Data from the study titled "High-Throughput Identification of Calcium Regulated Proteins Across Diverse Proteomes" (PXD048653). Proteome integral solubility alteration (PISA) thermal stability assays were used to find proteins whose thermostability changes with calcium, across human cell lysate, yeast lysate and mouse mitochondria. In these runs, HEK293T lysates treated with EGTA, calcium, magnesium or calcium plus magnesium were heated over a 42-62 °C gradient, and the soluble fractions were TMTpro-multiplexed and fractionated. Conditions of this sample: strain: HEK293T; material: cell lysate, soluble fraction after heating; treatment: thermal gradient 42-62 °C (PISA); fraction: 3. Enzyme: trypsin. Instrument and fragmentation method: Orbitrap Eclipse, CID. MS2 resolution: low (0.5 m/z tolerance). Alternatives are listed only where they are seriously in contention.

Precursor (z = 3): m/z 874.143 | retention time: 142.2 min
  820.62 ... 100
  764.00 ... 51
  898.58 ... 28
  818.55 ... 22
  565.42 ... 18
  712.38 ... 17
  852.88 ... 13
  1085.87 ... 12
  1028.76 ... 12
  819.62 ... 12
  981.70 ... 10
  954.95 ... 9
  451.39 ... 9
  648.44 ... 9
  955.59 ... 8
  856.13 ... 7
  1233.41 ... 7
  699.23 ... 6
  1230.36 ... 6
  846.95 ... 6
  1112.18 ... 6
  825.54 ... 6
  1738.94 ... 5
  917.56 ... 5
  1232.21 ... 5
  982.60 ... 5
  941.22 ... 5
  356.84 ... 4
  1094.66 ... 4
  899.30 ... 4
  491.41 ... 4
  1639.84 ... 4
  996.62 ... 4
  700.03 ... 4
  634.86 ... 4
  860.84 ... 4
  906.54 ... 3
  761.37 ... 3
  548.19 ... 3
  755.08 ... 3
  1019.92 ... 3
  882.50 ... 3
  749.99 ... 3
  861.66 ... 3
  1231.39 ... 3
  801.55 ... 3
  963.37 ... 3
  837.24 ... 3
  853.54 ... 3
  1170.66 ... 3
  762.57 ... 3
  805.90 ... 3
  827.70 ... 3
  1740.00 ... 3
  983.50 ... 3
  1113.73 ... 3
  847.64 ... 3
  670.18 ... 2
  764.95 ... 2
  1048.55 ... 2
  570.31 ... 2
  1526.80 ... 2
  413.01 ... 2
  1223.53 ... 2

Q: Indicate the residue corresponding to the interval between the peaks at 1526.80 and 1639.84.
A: The separation is 113.04, consistent with leucine or isoleucine (L/I) at residue mass 113.08.

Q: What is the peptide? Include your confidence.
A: [TMTpro]-FRSETITEEELVGLM[Oxidation]NK[TMTpro]
Probability correct: 99%

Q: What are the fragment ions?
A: 820.62 b11++ | 764.00 b10++ | 898.58 b13++ | 565.42 y2 | 712.38 y3 | 1085.87 b16++ | 1028.76 b15++ | 981.70 y6 | 451.39 y1 | 825.54 y4 | 1738.94 b12 | 982.60 y6 isotope | 356.84 y3++ | 1094.66 y7 | 491.41 y6++ | 1639.84 b11 | 634.86 b8++ | 882.50 y5 | 1740.00 b12 isotope | 1526.80 b10